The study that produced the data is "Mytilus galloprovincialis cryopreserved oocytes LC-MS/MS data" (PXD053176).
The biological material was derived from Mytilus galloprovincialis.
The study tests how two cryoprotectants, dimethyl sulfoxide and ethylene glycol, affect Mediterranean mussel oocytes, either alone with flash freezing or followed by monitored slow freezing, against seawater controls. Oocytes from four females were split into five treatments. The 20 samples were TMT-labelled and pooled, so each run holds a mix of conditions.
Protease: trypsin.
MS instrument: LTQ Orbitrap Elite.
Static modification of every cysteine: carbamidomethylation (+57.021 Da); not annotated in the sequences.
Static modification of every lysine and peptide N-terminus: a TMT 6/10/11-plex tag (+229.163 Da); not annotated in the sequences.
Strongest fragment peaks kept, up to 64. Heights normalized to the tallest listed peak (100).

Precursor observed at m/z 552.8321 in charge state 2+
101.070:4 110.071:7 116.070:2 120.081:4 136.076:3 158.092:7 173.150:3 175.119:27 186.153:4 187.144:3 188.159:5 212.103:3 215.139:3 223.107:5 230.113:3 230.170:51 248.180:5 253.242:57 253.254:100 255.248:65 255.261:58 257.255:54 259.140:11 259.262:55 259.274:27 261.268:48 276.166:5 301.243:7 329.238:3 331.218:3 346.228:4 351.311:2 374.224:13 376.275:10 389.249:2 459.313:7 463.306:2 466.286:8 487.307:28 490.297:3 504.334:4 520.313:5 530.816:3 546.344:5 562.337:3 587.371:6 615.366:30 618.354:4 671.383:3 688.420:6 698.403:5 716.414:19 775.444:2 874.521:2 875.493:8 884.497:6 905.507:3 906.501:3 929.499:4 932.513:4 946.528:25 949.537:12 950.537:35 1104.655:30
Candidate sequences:
* GSIQTLTR (very strong)
Elemental formula: C44[13C]4H86N13[15N]O15 | Calculated mass: 1103.6502 Da | Error: -0.5 ppm | Share of listed intensity explained: 28% | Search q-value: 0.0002 | Organism: Mytilus galloprovincialis | Measured neutral mass: 1103.650 Da | Order not shown by the fragments: G1-S2
Peak identities:
101.070 4 Imm-Q
110.071 7 unknown
116.070 2 unknown
120.081 4 unknown
136.076 3 unknown
158.092 7 y1-17
173.150 3 unknown
175.119 27 y1
186.153 4 unknown
187.144 3 unknown
188.159 5 unknown
212.103 3 unknown
215.139 3 unknown
223.107 5 unknown
230.113 3 unknown
230.170 51 cleaved tag
248.180 5 unknown
253.242 57 unknown
253.254 100 unknown
255.248 65 unknown
255.261 58 unknown
257.255 54 unknown
259.140 11 y2-17
259.262 55 unknown
259.274 27 unknown
261.268 48 unknown
276.166 5 y2
301.243 7 unknown
329.238 3 unknown
331.218 3 unknown
346.228 4 a2
351.311 2 unknown
374.224 13 b2
376.275 10 unknown
389.249 2 y3
459.313 7 a3
463.306 2 unknown
466.286 8 unknown
487.307 28 b3
490.297 3 y4
504.334 4 unknown
520.313 5 unknown
530.816 3 unknown
546.344 5 unknown
562.337 3 unknown
587.371 6 a4
615.366 30 b4
618.354 4 y5
671.383 3 unknown
688.420 6 a5
698.403 5 b5-18
716.414 19 b5
775.444 2 unknown
874.521 2 unknown
875.493 8 unknown
884.497 6 unknown
905.507 3 unknown
906.501 3 unknown
929.499 4 unknown
932.513 4 unknown
946.528 25 unknown
949.537 12 unknown
950.537 35 unknown
1104.655 30 precursor